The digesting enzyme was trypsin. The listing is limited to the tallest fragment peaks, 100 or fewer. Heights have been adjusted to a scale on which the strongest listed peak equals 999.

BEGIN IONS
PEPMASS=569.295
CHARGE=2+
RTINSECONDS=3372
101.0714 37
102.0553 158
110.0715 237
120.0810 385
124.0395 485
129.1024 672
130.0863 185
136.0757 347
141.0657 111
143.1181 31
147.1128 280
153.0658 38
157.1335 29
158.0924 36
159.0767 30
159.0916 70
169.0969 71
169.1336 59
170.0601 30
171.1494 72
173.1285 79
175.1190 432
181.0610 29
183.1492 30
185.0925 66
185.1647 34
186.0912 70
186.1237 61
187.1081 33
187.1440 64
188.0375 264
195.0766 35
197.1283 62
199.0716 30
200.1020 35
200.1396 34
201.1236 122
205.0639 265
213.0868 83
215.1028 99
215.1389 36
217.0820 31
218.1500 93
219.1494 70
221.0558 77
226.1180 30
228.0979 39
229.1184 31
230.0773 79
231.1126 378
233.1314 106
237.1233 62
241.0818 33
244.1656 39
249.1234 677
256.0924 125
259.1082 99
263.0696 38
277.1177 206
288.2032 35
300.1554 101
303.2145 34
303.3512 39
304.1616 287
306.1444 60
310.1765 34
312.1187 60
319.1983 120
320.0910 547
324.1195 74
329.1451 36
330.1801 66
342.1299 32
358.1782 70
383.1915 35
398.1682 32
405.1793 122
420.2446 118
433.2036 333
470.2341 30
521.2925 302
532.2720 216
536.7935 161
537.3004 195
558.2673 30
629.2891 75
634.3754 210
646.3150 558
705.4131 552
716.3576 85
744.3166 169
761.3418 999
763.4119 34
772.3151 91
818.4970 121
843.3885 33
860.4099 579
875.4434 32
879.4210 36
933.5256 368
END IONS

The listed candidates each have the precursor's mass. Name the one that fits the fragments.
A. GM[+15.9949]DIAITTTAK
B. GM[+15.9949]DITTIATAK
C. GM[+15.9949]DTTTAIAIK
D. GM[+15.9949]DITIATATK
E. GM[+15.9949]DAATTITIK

Option A.

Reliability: 0.99
Matched peaks: y1 (147.1128) | y2 (218.1500) | y3 (319.1983) | y4 (420.2446) | y5 (521.2925) | y6 (634.3754) | y7 (705.4131) | y8 (818.4970) | y9 (933.5256) | b2 (205.0639) | b3 (320.0910) | y1-18 (129.1024) | y1-17 (130.0863) | y2-18 (200.1396) | y2-17 (201.1236) | y10-17^2 (532.2720) | b2-64 (141.0657) | b3-64 (256.0924) | int DIA (300.1554)